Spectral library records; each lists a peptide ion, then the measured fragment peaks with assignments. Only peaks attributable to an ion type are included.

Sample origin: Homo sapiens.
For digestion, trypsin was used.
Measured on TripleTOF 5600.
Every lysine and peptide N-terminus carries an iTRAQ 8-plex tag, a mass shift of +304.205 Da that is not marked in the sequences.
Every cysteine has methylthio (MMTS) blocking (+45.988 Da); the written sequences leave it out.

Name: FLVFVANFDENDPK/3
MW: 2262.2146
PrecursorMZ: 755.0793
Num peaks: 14
262.118 10 internal-NF
424.290 9 a1
451.312 47 y1
452.277 52 b1
537.363 14 a2
548.369 100 y2
565.360 48 b2
636.437 14 a3
664.432 94 b3
811.493 52 b4
910.558 12 b5
981.623 5 b6
1095.633 8 b7
1242.738 3 b8
Conf.: 99%

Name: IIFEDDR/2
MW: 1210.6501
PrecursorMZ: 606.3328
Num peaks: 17
158.094 12 y1-NH3
175.119 67 y1
273.120 11 y2-NH3
290.147 100 y2
388.152 7 y3-NH3
390.298 14 a1
392.146 4 internal-FED
405.175 14 y3
418.292 64 b1
531.379 20 b2
534.214 7 y4
678.450 8 b3
681.278 14 y5
794.378 29 y6
807.498 7 b4
922.513 31 b5
1037.551 15 b6
Conf.: 99%

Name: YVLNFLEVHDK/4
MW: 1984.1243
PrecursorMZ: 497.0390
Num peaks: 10
136.078 28 Imm-Y
440.286 23 a1
451.317 28 y1
468.272 100 b1
539.345 21 a2
566.344 19 y2
567.341 23 b2
596.333 19 y7^2
701.379 9 y9-NH3^2
802.472 19 y4
Conf.: 99%

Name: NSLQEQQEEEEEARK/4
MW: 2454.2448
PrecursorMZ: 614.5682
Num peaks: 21
242.146 8 internal-LQ
257.122 7 internal-QQ
305.213 13 intact tag
419.253 57 b1
451.312 46 y1
478.288 17 a2
488.277 40 b2-H2O
506.285 100 b2
524.288 7 y6-H2O^2
591.377 18 a3
597.816 9 y7^2
607.413 15 y2
619.367 43 b3
747.424 21 b4
781.898 12 y10-NH3^2
848.474 4 a5
876.488 14 b5
918.942 7 y12^2
1065.592 9 y6
1323.678 19 y8
1451.728 12 y9
Conf.: 99%

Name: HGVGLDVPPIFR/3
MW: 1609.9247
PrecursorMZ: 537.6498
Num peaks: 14
110.073 85 Imm-H
175.119 30 y1
221.640 40 b1^2
250.149 34 b2^2
328.197 45 b4^2
442.264 55 b1
499.299 35 b2
532.328 50 y4
612.343 25 y5-NH3
629.381 100 y5
728.447 30 y6
843.489 15 y7
883.511 25 b6
1169.659 5 y11
Conf.: 99%

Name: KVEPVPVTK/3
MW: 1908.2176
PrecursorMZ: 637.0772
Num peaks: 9
305.212 56 intact tag
418.795 19 b2^2
451.314 100 y1
483.310 77 b3^2
531.840 27 b4^2
552.367 72 y2
737.510 13 b1
748.485 66 y4
1161.745 18 b5
Conf.: 99%